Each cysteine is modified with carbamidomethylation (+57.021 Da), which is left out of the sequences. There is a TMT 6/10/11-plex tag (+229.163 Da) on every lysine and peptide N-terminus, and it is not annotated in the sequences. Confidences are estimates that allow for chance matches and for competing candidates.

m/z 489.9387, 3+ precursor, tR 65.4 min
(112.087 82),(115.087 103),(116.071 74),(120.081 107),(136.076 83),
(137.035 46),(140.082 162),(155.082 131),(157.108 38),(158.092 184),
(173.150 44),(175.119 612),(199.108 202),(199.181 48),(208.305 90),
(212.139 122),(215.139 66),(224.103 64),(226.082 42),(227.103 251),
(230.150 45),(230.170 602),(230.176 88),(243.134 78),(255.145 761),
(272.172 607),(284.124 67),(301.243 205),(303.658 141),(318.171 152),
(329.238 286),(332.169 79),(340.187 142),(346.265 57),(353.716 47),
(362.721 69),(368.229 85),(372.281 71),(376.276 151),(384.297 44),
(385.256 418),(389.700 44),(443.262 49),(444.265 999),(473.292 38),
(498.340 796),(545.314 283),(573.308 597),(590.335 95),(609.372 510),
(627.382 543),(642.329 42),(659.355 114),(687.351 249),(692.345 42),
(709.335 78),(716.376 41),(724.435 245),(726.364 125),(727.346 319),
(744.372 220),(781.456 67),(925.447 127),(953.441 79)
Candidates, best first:
  VDENGPELLPR | 99%
Elemental formula: C61[13C]4H107N16[15N]O21
Calculated mass: 1466.7932 Da
Error: +0.7 ppm
Intensity explained: 81%
Backbone bonds with an ion: 10 of 10
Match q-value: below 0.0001
Protein match: Stalled ribosome sensor GCN1 (GCN1, Q92616)
Protein positions: 1027-1037
Protein's organism: Homo sapiens
Residues the ladder does not order: none
Annotated peaks:
175.119 → y1
272.172 → y2
385.256 → y3
498.340 → y4
627.382 → y5
724.435 → y6
362.721 → y6 2+
781.456 → y7
329.238 → b1
444.265 → b2
573.308 → b3
687.351 → b4
744.372 → b5
157.108 → y1-H2O
158.092 → y1-NH3
255.145 → y2-NH3
368.229 → y3-NH3
609.372 → y5-H2O
353.716 → y6-H2O 2+
726.364 → b5-H2O
727.346 → b5-NH3
953.441 → b7-NH3
301.243 → a1
545.314 → a3
659.355 → a4
716.376 → a5
155.082 → int. GP
199.108 → int. PE-CO
215.139 → int. EL-CO
227.103 → int. PE
243.134 → int. EL
284.124 → int. GPE
340.187 → int. PEL
112.087 → imm. R-NH3
230.170 → cleaved tag

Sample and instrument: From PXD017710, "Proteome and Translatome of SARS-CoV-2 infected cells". This one is from Homo sapiens. The sample: run type: fraction series; material: cells; fraction: 2. The digest was prepared with trypsin. Spectra from Q Exactive HF, fragmentation method HCD.